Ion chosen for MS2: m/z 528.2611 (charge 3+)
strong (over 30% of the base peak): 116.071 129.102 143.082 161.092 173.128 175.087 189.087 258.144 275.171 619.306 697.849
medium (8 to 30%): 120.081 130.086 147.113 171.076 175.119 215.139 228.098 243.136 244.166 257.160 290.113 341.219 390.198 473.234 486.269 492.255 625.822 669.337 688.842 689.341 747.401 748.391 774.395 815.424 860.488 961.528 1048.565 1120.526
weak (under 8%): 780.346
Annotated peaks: 147.11 = y1 | 275.17 = y2 | 390.20 = y3 | 619.31 = y5 | 747.40 = y6 | 860.49 = y7 | 961.53 = y8 | 1048.57 = y9 | 625.82 = y10++ | 669.34 = y11++ | 697.85 = y12++ | 189.09 = b2 | 129.10 = y1-H2O | 130.09 = y1-NH3 | 257.16 = y2-H2O | 258.14 = y2-NH3 | 688.84 = y12-H2O++ | 689.34 = y12-NH3++ | 171.08 = b2-H2O | 228.10 = b3-H2O | 161.09 = a2 | 215.14 = internal TL | 290.11 = internal SW[Oxidation] | 473.23 = internal KTQD
Possible peptides:
#1 STGSW[Oxidation]STLKTQDQK | probable, 90%
Elemental formula: C66H107N19O26; Mass error: -1.3 ppm; Intensity explained: 61%; Bond coverage: 11 of 13; Protein: Complement factor B (CFB, P00751); Stretches of unproven order: S1-T2, T10-Q11

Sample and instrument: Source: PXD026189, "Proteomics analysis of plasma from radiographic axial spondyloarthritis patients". Sample origin: Homo sapiens. Sample details: material: depleted plasma; time: baseline; treatment: none (pre-treatment); clinical group: axial spondyloarthritis, non-responder. The peptides come from proteins digested with trypsin. Run on Q Exactive HF.